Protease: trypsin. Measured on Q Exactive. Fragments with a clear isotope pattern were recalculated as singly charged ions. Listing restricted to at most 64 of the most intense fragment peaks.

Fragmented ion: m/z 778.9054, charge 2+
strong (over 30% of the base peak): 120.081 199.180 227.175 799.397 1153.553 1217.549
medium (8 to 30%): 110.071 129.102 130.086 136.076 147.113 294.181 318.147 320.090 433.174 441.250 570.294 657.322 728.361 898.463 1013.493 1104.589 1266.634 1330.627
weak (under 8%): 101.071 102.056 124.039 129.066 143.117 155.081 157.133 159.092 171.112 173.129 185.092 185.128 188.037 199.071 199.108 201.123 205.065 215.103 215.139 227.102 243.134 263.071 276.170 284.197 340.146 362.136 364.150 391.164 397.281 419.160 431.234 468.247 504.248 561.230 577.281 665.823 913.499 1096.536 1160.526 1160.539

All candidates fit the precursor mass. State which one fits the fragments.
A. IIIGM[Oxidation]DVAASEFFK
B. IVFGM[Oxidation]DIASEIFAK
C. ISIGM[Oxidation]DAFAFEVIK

It's A: IIIGM[Oxidation]DVAASEFFK. Matched b and y fragment ions: 15 for A, 1 for B and 2 for C.

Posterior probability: 99%
Peak labels: 102.056 is imm E; 120.081 is imm F; 129.102 is y1-H2O; 130.086 is y1-NH3; 143.117 is int(IG-CO); 147.113 is y1; 171.112 is int(IG); 199.180 is a2; 205.065 is int(GM[Oxidation]); 215.103 is int(DV); 227.175 is b2; 263.071 is int(M[Oxidation]D); 276.170 is y2-H2O; 284.197 is int(IIG); 294.181 is y2; 318.147 is int(IGM[Oxidation]); 320.090 is int(GM[Oxidation]D); 362.136 is int(M[Oxidation]DV); 364.150 is int(SEF); 397.281 is b4; 419.160 is int(GM[Oxidation]DV); 431.234 is int(IIGM[Oxidation]); 433.174 is int(IGM[Oxidation]D); 441.250 is y3; 570.294 is y4; 657.322 is y5; 665.823 is y12++; 728.361 is y6; 799.397 is y7; 898.463 is y8; 1013.493 is y9; 1096.536 is y10-CH4SO; 1153.553 is y11-CH4SO; 1160.526 is y10; 1217.549 is y11; 1266.634 is y12-CH4SO; 1330.627 is y12